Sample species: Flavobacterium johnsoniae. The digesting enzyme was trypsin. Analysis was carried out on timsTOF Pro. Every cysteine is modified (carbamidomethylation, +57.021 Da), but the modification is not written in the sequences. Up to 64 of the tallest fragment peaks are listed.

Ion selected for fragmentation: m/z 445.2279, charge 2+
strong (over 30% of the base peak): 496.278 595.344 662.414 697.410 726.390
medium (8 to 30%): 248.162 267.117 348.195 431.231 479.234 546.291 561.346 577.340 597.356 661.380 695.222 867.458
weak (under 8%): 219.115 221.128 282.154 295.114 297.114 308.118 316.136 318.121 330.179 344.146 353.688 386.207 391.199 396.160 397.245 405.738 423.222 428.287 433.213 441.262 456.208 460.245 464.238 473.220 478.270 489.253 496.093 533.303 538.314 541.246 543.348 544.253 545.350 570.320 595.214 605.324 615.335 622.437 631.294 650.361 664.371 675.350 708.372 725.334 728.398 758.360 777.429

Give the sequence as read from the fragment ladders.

A neutral mass of 888.441 Da follows from the precursor at m/z 445.2279 with charge 2+.

y ladder as read from the C-terminus, with water plus a proton (19.018) as the base:
y2 248.162: +229.144 = a gap that may be K + T (this step gives no order)
y4 496.278: +248.116 = a gap that may be F + T (this step gives no order)
y5 595.344: +99.066 = V
y6 726.390: +131.046 = M
Intact peptide (MH+) less the final y ion: 163.06 = Y

Take a proton (1.007) as the start and read the b series from the N-terminus:
b2 295.114: +294.107 = a gap that may be F + M(+15.99), or M + Y (this step gives no order)
b4 541.246: +246.132 = a gap that may be F + V (this step gives no order)
Delta mass, final b ion to full peptide (MH+ minus water): 330.19 = an unresolved gap

The complement of y 496.278 lies 147.07 from b 541.246: F
The complement of y 248.162 lies 101.05 from b 541.246: T

The steps fix YMVFT{229.144}, where a mass stands for residues that they leave open.

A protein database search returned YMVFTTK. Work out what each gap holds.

229.144 Da is TK, whose residues add up to 229.143.
Calculated mass 888.442 Da; observed 888.441 Da.

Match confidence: confident
Identified fragments: 248.162 -> y_2 | 267.117 -> a_2 | 295.114 -> b_2 | 348.195 -> int VFT | 478.270 -> y_4-H2O | 479.234 -> int MVFT | 496.278 -> y_4 | 541.246 -> b_4 | 577.340 -> y_5-H2O | 595.344 -> y_5 | 708.372 -> y_6-H2O | 725.334 -> b_6-H2O | 726.390 -> y_6